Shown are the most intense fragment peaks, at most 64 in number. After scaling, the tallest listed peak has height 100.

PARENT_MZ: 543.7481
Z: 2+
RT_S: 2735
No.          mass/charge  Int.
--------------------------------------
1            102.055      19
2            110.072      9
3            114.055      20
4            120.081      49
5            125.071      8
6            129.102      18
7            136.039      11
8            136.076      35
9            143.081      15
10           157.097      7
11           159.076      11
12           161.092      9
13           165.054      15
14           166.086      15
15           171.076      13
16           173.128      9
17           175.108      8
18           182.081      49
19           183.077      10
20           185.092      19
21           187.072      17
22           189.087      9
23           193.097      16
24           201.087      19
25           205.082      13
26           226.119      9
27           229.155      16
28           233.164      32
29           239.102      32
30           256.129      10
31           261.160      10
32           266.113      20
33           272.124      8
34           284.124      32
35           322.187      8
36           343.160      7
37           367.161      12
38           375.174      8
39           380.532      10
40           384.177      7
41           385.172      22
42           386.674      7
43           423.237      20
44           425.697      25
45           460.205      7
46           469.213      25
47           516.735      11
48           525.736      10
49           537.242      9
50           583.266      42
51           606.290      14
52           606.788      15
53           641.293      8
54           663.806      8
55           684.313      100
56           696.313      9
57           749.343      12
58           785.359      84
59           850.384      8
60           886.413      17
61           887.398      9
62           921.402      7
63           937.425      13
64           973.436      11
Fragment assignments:
114.055  b1+
120.081  F immonium
161.092  internal ST-CO
166.086  y1+
171.076  internal ST-H2O
183.077  b2-H2O+
189.087  internal ST
201.087  b2+
284.124  b3-H2O+
322.187  y2+
384.177  y6-H2O++
385.172  b4-H2O+
423.237  y3+
583.266  y4+
684.313  y5+
785.359  y6+
886.413  y7+
921.402  b8+
973.436  y8+
Potential peptides:
  [Acetyl]-ASTTTC[Carbamidomethyl]TRF, firm
PTMs: acetylation on the N-terminus and carbamidomethylation on C6 | Theoretical neutral mass: 1085.4812 Da | Error: +0.4 ppm | Share of listed intensity explained: 44% | Bond coverage: 8 of 8 | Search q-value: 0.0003 | Protein: Calcium/calmodulin-dependent protein kinase type II subunit delta (CAMK2D, Q13557) | Taxon: Homo sapiens | Neutral mass: 1085.482 Da | Order not fixed by the main ion series: none

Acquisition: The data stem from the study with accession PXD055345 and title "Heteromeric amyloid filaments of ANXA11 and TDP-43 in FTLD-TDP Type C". Source organism: Homo sapiens. Sample details: material: prefrontal cortex, sarkosyl-insoluble filament extract; clinical group: FTLD-TDP type C; extract: sarkosyl-insoluble, chymotrypsin digest; fraction: 1. Enzyme: chymotrypsin. The peptide ions were fragmented by HCD; the mass spectrometer was Q Exactive Plus.